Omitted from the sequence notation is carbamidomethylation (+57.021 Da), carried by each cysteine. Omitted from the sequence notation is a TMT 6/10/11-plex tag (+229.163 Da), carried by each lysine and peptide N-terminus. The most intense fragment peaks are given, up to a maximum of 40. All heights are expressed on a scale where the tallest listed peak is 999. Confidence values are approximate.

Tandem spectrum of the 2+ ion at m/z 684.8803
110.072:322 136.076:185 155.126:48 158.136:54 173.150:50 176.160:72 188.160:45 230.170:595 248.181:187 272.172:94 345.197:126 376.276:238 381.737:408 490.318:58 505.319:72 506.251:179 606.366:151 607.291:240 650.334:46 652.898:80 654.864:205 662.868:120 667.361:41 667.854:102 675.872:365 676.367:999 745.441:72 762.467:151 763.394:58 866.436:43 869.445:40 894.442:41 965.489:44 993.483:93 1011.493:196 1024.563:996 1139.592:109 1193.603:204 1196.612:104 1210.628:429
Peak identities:
376.276 y1
505.319 y2
606.366 y3
762.467 y4
381.737 y4 2+
1024.563 y6
345.197 b1
607.291 b3
763.394 b4
993.483 b6
745.441 y4-NH3
965.489 a6
675.872 precursor-H2O 2+
676.367 precursor-NH3 2+
230.170 whole tag
Candidates, best first:
#1 DFDRTEK (confidence 99%)
Calculated monoisotopic mass: 1367.7451 Da
Precursor mass error: +0.7 ppm
Explained intensity: 60%
Bonds covered: 5 of 6
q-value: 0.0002
Observed mass: 1367.746 Da
Residues the ladder does not order: F2-D3

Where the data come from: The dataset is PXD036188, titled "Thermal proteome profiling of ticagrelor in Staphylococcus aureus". The specimen is from Staphylococcus aureus. Sample details: tmt mix: ticagrelor doses and temperatures (2D thermal proteome profiling). Digest: trypsin. The spectra were recorded on Q Exactive.